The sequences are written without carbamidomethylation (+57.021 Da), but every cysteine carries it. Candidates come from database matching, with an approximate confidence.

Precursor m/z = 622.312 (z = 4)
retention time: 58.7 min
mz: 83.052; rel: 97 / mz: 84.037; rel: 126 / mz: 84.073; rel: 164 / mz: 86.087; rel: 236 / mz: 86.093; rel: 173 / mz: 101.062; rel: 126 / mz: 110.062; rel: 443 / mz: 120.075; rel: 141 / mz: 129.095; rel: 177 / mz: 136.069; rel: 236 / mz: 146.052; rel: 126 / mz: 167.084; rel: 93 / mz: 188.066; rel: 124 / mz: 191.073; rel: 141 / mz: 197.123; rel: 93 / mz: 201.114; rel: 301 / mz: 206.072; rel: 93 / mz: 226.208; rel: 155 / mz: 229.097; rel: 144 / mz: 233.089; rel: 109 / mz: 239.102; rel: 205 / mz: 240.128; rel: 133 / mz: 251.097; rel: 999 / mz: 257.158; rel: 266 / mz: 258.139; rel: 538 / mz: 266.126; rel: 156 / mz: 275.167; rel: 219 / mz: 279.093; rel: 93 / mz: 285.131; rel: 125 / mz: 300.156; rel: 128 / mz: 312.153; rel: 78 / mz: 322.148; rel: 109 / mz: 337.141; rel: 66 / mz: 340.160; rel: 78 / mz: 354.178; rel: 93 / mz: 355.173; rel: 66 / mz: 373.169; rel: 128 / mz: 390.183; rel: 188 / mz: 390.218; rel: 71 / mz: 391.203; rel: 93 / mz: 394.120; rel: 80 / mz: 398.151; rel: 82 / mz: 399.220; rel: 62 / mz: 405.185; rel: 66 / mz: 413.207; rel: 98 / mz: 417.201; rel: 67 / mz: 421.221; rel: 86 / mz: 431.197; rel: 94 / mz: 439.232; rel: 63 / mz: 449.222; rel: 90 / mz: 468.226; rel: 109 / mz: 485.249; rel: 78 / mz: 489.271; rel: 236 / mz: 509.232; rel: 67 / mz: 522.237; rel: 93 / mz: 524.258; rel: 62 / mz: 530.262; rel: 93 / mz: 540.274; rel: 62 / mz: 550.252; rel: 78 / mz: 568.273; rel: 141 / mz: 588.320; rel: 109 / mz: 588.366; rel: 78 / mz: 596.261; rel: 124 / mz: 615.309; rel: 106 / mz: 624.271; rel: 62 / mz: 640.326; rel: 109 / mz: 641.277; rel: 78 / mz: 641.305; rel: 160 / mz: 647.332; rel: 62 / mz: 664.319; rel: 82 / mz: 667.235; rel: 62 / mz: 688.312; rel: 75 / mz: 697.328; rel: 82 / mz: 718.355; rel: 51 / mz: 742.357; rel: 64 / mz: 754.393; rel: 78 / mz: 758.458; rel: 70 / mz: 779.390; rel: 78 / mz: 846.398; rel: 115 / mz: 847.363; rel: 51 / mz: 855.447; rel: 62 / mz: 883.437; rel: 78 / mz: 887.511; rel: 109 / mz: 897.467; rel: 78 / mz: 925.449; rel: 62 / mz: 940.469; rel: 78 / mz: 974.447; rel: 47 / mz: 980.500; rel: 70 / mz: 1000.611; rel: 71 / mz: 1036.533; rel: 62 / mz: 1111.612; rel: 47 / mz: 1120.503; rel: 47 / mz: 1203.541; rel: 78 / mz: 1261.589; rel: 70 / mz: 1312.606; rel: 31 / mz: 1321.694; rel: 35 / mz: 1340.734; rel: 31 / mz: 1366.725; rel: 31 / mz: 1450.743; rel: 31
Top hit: DYDLTHTPMFHQIEGLVVDQK
Estimated confidence: 0.90
Lower-ranked matches: none in contention
Modifications: none; Chemical formula: C111H168N28O35S; Explained intensity: 32%; Source protein: Phenylalanine--tRNA ligase alpha subunit (pheS, P56146); Location: 189-209; Order taken from the database: D1-Y2, L4-H6, T7-I13, G15-L16, Q20-K21
Annotation: 86.093 (imm. L/I); 251.097 (a_2); 257.158 (y_2-H2O); 258.139 (y_2-NH3); 275.167 (y_2); 279.093 (b_2); 300.156 (IEG internal); 322.148 (THT-H2O internal); 340.160 (THT internal); 373.169 (b_6++); 390.183 (y_3); 394.120 (b_3); 399.220 (EGLV internal); 489.271 (y_4); 588.320 (y_5); 641.277 (PMFHQ internal); 758.458 (y_7); 887.511 (y_8); 1111.612 (y_10-NH3); 1203.541 (b_10-H2O)

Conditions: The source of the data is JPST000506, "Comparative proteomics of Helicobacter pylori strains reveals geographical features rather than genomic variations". Sample conditions: organism: Helicobacter pylori. The proteins were cleaved with trypsin.